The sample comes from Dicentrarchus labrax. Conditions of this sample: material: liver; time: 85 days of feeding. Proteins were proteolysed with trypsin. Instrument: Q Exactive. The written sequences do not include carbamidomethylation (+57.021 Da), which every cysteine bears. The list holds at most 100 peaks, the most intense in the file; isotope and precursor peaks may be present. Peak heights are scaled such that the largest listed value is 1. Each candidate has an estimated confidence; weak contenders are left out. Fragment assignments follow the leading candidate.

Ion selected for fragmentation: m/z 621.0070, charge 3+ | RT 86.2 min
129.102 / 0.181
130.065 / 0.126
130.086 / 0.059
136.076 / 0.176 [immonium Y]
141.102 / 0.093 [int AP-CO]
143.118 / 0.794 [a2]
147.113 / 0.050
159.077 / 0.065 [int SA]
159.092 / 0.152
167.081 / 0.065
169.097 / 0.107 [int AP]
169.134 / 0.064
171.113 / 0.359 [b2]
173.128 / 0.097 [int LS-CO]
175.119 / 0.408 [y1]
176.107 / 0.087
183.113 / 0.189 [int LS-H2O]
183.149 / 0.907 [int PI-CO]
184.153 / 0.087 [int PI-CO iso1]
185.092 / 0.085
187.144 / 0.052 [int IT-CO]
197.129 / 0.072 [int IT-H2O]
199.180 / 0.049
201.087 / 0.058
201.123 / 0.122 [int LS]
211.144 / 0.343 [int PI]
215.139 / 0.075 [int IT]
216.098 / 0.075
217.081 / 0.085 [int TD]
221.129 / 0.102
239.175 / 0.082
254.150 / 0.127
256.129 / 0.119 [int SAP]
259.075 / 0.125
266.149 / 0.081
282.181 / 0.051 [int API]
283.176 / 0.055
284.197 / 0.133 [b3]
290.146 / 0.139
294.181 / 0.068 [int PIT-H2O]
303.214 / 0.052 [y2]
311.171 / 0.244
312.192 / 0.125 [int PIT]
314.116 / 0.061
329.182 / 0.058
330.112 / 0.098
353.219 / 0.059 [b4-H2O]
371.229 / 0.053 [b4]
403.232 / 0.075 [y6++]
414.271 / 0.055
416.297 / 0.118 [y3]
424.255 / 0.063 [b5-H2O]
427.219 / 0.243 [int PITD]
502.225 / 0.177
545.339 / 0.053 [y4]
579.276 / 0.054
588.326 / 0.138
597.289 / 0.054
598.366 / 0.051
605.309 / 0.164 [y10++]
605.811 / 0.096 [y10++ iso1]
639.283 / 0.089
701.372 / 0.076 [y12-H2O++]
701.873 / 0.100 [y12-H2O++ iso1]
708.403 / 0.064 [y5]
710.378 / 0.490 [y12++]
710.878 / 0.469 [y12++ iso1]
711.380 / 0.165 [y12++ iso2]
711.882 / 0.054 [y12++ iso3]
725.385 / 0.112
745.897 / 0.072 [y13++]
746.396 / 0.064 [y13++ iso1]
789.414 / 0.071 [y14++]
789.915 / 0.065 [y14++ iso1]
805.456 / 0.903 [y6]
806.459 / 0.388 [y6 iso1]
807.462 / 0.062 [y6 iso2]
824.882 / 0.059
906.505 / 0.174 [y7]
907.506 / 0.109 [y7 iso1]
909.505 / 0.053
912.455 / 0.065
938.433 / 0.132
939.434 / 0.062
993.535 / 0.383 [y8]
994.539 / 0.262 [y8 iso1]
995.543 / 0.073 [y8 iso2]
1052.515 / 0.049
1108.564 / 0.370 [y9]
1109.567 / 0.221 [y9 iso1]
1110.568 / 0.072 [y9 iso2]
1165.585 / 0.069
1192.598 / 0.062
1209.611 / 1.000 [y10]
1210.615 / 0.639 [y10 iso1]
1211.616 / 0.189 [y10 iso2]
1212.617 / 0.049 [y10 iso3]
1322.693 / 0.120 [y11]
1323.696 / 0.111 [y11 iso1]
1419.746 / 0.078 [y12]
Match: GLLSAPITDSTPYELKR, 0.99
Error: -0.1 ppm
Bond coverage: 15 of 16
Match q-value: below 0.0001
From protein: N-acyl-aromatic-L-amino acid amidohydrolase (LOC127354678, A0A8C4E6Q7)
Protein's organism: Dicentrarchus labrax
Precursor neutral mass: 1859.999 Da
Order taken from the database: G1-L2